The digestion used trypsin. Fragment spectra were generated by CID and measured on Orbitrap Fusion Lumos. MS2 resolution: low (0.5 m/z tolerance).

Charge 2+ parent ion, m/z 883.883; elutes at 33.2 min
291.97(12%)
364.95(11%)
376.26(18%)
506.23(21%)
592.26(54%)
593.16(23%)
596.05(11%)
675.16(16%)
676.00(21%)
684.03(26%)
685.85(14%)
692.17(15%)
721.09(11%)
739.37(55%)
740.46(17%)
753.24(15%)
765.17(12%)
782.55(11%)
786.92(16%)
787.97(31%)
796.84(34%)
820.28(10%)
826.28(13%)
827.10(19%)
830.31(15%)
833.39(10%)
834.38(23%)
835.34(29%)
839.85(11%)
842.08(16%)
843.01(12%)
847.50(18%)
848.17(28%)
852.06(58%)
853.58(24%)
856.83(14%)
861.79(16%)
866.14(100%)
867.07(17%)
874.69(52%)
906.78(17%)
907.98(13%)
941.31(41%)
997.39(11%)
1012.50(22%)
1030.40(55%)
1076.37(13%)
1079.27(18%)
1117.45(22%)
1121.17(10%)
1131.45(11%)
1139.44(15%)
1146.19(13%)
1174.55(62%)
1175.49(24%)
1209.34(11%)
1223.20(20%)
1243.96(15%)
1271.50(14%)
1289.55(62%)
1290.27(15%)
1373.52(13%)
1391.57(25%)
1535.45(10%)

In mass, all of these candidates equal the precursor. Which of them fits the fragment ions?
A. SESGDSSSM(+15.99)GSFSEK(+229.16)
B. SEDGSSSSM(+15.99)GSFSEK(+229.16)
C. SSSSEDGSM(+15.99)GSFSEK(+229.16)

The answer is C, SSSSEDGSM(+15.99)GSFSEK(+229.16).

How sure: 99%
Fragment annotation: y10 = 1289.55, y9 = 1174.55, y7 = 1030.40, y4 = 739.37, y3 = 592.26, p-H2O(2+) = 874.69, b10 = 941.31, y13(2+) = 796.84, y13-H2O(2+) = 787.97, b14 = 1391.57, y9 M+1 = 1175.49, b6 = 593.16, y8 = 1117.45, y7-H2O = 1012.50, y1 = 376.26, y4 M+1 = 740.46, y12(2+) = 753.24, y10-H2O = 1271.50, b14-H2O = 1373.52, y5 = 826.28